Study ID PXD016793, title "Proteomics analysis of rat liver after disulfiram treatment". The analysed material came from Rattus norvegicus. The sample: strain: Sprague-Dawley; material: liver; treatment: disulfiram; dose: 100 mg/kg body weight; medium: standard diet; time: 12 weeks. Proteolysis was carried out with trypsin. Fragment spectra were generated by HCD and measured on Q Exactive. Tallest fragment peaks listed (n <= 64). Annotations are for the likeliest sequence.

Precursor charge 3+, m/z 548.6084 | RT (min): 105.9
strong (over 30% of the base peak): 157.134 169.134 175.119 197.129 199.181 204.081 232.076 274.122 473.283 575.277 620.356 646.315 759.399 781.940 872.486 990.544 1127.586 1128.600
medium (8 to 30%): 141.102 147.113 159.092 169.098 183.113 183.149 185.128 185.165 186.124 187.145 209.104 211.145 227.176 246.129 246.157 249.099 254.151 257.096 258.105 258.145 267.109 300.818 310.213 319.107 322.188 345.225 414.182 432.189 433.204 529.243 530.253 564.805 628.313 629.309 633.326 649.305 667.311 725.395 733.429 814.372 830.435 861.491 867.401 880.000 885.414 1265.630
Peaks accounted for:
147.113  y1
575.277  y5
646.315  y6
759.399  y7
830.435  y8
667.311  b6
814.372  b7
885.414  b8
258.145  y2-H2O
197.129  b2-H2O
649.305  b6-H2O
867.401  b8-H2O
187.145  a2
Ranked matches: {"TLM[+15.9949]AYAFALAGNQEK": 0.99}
Formula: C73H114N18O23S
Theoretical neutral mass: 1642.8025 Da
Precursor mass error: +0.5 ppm
Species: Rattus norvegicus
Neutral mass: 1642.803 Da
Residues whose order the peaks leave open: T1-A6, G11-E14
Likely co-fragmented peptide: LC[+57.0215]ASPVLLAHHEQLFQVAR/4 at m/z 548.04, with y1 175.119, y2 246.157, b2 274.122, y3 345.225, b4 432.189, y4 473.283, b5 529.243, b6 628.313, y6 733.429, y7 861.491